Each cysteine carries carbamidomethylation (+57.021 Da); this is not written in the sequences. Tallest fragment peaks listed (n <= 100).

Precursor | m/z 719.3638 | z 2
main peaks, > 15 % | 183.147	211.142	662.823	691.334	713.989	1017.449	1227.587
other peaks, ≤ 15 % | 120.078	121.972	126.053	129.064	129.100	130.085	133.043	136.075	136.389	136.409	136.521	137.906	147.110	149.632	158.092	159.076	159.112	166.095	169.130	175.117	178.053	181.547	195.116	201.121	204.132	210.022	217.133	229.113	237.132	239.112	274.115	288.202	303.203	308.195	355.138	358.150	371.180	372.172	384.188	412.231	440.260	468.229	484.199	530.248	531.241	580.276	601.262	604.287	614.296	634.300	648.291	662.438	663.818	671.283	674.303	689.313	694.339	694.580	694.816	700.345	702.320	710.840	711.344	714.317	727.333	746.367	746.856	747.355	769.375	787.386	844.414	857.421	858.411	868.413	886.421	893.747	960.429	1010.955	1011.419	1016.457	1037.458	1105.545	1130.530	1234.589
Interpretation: LPPICYNYEIR (confidence 99%)
Formula: C66H100N16O18S; Calculated monoisotopic mass: 1436.7122 Da; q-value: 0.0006; Protein: Mucin-5AC (MUC5AC, P98088); Species: Homo sapiens; Termini: one end was not made by the enzyme; Order not fixed by the main ion series: Y8-E9
Annotation: 133.043 immonium C(cam), 136.075 immonium Y, 158.092 y_1-NH3, 175.117 y_1, 183.147 a_2, 211.142 b_2, 288.202 y_2, 308.195 b_3, 468.229 internal PPIC, 614.296 y_9++, 662.823 y_10++, 694.339 y_5, 710.840 parent-NH3++, 711.344 parent-NH3++ M+1, 857.421 y_6, 858.411 b_7, 1017.449 y_7, 1130.530 y_8, 1227.587 y_9

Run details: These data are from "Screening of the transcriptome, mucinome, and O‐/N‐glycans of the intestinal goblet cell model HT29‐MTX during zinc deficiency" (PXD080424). The sample under study is from Homo sapiens. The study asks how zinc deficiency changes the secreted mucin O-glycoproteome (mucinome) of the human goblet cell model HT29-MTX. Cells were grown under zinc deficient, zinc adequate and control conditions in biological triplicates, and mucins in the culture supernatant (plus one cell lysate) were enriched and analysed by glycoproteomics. The enzyme used for digestion was trypsin. Run on Orbitrap Eclipse, fragmented with HCD.